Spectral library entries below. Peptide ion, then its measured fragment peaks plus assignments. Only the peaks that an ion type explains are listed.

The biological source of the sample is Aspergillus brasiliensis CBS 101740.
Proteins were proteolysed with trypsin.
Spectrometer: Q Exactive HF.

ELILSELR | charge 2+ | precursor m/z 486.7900
84.044=8 immonium E-H2O | 86.097=100 immonium L/I | 102.056=8 a1 | 175.119=13 y1 | 215.139=41 a2 | 243.134=20 b2 |
288.201=15 y2 | 504.274=37 y4 | 617.362=37 y5 | 730.439=24 y6
Posterior probability: 98%

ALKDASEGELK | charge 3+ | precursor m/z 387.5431
84.045=14 immonium E-H2O | 84.081=54 immonium K-NH3 | 86.097=72 immonium L/I | 102.055=35 immonium E | 129.102=100 y1-H2O | 130.086=21 y1-NH3 |
147.113=56 y1 | 157.133=50 a2 | 159.076=6 int AS | 185.128=10 b2 | 187.071=12 int DA | 242.185=11 y2-H2O |
260.197=41 y2 | 371.227=5 y3-H2O | 428.249=8 b4 | 446.261=34 y4 | 479.745=6 y9-H2O++ | 488.752=7 y9++ |
499.286=10 b5 | 557.291=10 y5-H2O | 575.304=14 y5 | 830.390=7 y8-H2O | 848.399=18 y8
Posterior probability: 99%

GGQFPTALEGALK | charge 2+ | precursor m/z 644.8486
101.071=76 immonium Q | 115.050=23 b2 | 120.081=39 immonium F | 129.102=31 y1-H2O | 147.113=20 y1 | 199.110=12 int PT |
243.109=88 b3 | 388.256=14 y4 | 450.267=13 y9++ | 517.303=17 y5 | 630.389=13 y6 | 899.518=100 y9 |
1046.586=12 y10
Posterior probability: 99%

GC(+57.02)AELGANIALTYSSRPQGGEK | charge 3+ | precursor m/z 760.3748
190.064=21 a2 | 200.139=9 int NI-CO | 201.087=25 int AE | 218.059=74 b2 | 228.134=9 int NI | 243.108=30 int GAN |
289.097=37 b3 | 299.170=17 int ANI | 314.171=10 int AEL | 356.191=22 int LGAN | 361.118=11 int C(+57.02)AE | 390.143=11 a4 |
418.140=27 b4 | 605.294=13 y11++ | 615.312=20 y6 | 661.839=17 y12++ | 697.355=32 y13++ | 753.892=16 y14++ |
810.914=17 y15++ | 846.437=23 y16++ | 858.442=11 y8 | 874.948=81 y17++ | 931.489=43 y18++ | 945.472=43 y9 |
996.014=22 y19++ | 1031.535=23 y20++ | 1108.536=51 y10 | 1209.584=100 y11 | 1322.667=70 y12 | 1376.689=9 y13-NH3 |
1393.707=92 y13 | 1506.774=11 y14
Posterior probability: 99%